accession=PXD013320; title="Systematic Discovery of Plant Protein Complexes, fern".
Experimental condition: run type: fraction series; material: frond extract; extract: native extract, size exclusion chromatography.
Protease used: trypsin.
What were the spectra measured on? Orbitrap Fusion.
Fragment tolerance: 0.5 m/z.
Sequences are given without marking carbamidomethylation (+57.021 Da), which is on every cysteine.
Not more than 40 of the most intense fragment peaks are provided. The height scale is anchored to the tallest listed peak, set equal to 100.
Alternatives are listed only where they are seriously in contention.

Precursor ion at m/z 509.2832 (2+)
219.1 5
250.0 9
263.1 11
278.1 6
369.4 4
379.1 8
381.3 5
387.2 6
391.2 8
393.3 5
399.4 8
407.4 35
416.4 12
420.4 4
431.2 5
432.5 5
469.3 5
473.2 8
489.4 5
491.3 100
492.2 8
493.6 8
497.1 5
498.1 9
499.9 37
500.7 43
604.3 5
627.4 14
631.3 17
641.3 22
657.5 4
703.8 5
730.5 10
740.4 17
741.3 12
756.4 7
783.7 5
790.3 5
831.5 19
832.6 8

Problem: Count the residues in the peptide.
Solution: The peptide is 9 residues long.

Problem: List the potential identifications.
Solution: VSTVEDVLR, 0.98

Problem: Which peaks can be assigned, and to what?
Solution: y7-H2O++ 407.4; y7++ 416.4; b5-H2O+ 498.1; parent-H2O++ 500.7; y5+ or b6+ 631.3; y6+ or b7+ 730.5; y7+ 831.5; y7+ iso1 832.6